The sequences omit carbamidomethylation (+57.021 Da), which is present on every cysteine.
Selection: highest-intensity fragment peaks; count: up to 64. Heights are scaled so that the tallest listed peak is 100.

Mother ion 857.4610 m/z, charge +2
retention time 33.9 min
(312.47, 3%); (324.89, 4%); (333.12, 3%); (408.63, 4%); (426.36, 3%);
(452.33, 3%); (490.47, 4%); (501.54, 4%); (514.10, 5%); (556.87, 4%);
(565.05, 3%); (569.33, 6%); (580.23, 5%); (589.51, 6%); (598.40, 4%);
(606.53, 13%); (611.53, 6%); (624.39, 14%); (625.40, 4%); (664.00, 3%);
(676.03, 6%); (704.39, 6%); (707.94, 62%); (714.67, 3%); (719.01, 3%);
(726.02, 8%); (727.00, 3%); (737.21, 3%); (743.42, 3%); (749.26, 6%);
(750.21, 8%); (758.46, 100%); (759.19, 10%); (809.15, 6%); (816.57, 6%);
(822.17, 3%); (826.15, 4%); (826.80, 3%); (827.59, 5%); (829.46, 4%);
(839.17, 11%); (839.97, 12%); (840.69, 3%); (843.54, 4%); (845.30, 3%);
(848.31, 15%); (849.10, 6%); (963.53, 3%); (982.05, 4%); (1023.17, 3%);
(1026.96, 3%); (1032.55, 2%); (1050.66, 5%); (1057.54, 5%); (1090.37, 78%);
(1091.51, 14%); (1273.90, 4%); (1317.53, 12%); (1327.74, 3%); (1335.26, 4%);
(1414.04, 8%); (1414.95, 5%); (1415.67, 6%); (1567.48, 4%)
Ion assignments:
452.33,y4+
565.05,y5+ +I
1090.37,y10+
1317.53,y12+ +NL
707.94,y13++ +P
758.46,y14++ +T
624.39,b6+
1050.66,b10+
333.12,y3-H2O+
606.53,b6-H2O+
704.39,b7-NH3+
1032.55,b10-H2O+
848.31,parent-H2O++
625.40,b6+ iso1
1091.51,y10+ iso1
Suggested sequence: VVTPNLPEAEVITGM[Oxidation]K
Conf.: high
Elemental formula: C75H128N18O25S | Monoisotopic mass: 1712.9019 Da | Mass error: +3.3 ppm | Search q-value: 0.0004 | From protein: Hydroxymethylpyrimidine/phosphomethylpyrimidine kinase (thiD, A0A136WHM2) | Precursor neutral mass: 1712.907 Da

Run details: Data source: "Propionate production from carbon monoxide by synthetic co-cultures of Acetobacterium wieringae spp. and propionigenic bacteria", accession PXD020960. Species in the dataset: Acetobacterium wieringae and Anaerotignum neopropionicum DSM 3847. Conditions of this sample: strain: Acetobacterium wieringae strain JM + Anaerotignum neopropionicum DSM 3847; material: cell pellet; treatment: carbon monoxide with 20 mM acetate; medium: basal medium with 1 mM formate, 0.1 g/L yeast extract, 20 mM acetate, CO/N2/CO2 (50:30:20) headspace; time: day 15; extract: SDS lysate, in-gel trypsin digest; fraction: gel slice 3. The digest was prepared with trypsin. Spectra were acquired by CID fragmentation; the instrument was LTQ Orbitrap. Fragment masses are of low resolution, good to about 0.5 m/z.